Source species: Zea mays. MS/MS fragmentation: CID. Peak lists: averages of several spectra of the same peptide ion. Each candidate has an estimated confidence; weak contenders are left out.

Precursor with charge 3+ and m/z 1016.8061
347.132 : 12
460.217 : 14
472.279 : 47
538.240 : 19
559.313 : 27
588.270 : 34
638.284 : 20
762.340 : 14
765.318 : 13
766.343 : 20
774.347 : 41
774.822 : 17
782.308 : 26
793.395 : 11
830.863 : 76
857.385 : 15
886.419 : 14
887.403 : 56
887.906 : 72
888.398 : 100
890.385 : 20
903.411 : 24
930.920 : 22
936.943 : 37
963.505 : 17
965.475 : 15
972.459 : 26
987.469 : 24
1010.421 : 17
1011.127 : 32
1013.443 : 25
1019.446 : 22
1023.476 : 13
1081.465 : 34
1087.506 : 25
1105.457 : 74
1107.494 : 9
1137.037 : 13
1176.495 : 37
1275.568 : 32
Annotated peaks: y4+ at 472.28; y5+ at 559.31; y8+ at 903.41; y10+ at 1105.46; y11+ at 1176.50; y12+ at 1275.57; y12++ at 638.28; b3+ at 347.13; b4+ at 460.22; b5+ at 588.27; b6+ at 774.35; b7+ at 888.40; y19-H2O++ at 1023.48; parent-NH3+++ at 1011.13
Best match: C[Carbamidomethyl]SVLQWNPDMSTQLIVASDDDNSPSLR
Probability correct: 90%
Alternatives: -
Theoretical neutral mass: 3047.3965 Da; Share of listed intensity explained: 43%